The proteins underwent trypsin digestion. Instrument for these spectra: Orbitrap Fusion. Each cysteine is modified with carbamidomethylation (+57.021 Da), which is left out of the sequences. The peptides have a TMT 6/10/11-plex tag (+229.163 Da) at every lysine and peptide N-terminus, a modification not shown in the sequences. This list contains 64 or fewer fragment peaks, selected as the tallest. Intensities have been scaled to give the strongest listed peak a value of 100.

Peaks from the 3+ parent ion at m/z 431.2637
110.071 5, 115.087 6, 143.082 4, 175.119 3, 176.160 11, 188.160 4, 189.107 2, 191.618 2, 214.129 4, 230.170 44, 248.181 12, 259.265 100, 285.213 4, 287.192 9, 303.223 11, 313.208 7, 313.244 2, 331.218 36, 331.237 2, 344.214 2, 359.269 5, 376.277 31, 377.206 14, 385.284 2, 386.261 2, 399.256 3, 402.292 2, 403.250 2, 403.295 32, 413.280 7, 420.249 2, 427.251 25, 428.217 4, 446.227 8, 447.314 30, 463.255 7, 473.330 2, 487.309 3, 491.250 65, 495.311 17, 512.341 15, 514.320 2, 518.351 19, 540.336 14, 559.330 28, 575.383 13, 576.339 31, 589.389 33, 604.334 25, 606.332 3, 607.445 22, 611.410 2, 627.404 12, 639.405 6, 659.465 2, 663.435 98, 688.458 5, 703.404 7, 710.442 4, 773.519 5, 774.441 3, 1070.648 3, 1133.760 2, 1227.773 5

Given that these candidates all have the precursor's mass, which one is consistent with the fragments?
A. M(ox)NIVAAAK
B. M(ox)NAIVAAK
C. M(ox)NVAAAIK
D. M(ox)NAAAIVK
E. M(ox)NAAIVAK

A
Matched b and y ion counts: 10 for A, 6 for B, 3 for C, 4 for D and 5 for E.

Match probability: 99%
Identified fragments: {"230.170": "tag ion", "376.277": "y1", "377.206": "b1", "427.251": "b2-CH4SO", "447.314": "y2", "463.255": "a2", "491.250": "b2", "518.351": "y3", "540.336": "b3-CH4SO", "576.339": "a3", "589.389": "y4", "604.334": "b3", "639.405": "b4-CH4SO", "688.458": "y5", "703.404": "b4", "710.442": "b5-CH4SO", "774.441": "b5"}